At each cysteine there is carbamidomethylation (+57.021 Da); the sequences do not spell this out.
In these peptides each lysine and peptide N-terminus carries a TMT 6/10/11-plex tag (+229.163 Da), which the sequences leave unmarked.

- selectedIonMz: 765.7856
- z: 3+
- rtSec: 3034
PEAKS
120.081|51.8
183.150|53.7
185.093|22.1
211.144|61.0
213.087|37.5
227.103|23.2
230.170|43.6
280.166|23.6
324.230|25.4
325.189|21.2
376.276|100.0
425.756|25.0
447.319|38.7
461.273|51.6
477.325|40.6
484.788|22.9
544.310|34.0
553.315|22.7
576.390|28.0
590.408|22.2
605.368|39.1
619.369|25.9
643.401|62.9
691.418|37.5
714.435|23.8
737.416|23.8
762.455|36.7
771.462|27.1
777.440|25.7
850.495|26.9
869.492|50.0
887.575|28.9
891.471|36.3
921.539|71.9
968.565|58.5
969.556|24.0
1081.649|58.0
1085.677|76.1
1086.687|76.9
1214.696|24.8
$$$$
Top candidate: VNSLPEVLPILNSNEAK
Estimated probability: 0.99
Chemical formula: C97[13C]8H177N23[15N]2O31
Monoisotopic mass: 2294.3251 Da
Backbone bonds with an ion: 8 of 16
Protein: Integrin subunit alpha 6 (Itga6, A0ABK0LL92)
Precursor neutral mass: 2294.335 Da
Order taken from the database: V1-L4, P5-E6, P9-L11, S13-E15
Assigned peaks: 376.276 [y1+], 643.401 [b4+], 968.565 [b7+], 1081.649 [b8+], 869.492 [b6+], 230.170 [cleaved tag], 447.319 [y2+], 891.471 [y6+], 777.440 [y5+], 324.230 [int(LPI)], 1214.696 [y9+], 280.166 [y3-NH3++]

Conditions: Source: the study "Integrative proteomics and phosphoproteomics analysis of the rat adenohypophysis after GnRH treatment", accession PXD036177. This sample is of Rattus norvegicus origin. Conditions of this sample: material: adenohypophysis; multiplexed conditions: negative control and GnRH (gonadorelin) treated. Peptides were produced with trypsin as the protease. Measured on Q Exactive HF (HCD).